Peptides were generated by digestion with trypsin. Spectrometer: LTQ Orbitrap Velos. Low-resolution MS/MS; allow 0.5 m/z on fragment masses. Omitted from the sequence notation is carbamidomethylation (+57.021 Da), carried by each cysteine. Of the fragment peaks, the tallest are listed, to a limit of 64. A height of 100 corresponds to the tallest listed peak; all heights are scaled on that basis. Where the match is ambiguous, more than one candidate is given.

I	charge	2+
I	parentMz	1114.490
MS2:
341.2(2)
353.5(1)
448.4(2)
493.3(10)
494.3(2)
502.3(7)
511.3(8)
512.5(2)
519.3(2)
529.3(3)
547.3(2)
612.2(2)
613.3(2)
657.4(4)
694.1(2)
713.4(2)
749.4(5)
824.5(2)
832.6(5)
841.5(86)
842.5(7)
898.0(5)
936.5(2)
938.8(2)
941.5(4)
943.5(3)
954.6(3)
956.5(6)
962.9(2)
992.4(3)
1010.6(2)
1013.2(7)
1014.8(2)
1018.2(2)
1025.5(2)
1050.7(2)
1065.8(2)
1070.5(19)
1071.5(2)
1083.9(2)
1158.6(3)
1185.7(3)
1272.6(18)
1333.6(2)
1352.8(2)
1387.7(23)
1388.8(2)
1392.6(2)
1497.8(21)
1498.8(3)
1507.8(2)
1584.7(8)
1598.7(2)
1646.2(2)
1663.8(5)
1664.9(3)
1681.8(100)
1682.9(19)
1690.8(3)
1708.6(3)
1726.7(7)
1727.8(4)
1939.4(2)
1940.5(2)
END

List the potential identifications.
GSTTSIPSPQSDGGDPNQPDDR
Confidence: 0.99

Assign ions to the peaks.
{"y4+": 502.3, "b6-H2O+": 529.3, "b6+": 547.3, "b8-H2O+": 713.4, "y14++": 749.4, "y7-NH3+": 824.5, "y16-H2O++": 832.6, "y7+": 841.5, "y7+ iso1": 842.5, "y17++": 898.0, "y18++": 941.5, "y10+": 1070.5, "y10+ iso1": 1071.5, "b12+": 1158.6, "y12+ or b14+": 1272.6, "b15+": 1387.7, "b15+ iso1": 1388.8, "y14+": 1497.8, "y14+ iso1": 1498.8, "y15+": 1584.7, "y16-H2O+": 1663.8, "y16-H2O+ iso1": 1664.9, "y16+": 1681.8, "y16+ iso1": 1682.9, "b18+": 1726.7, "b18+ iso1": 1727.8}

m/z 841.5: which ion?
The m/z 841.5 peak is y7+, meaning the last 7 residues (PNQPDDR), charge 1+.

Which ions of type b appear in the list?
b6, b12, b15 and b18.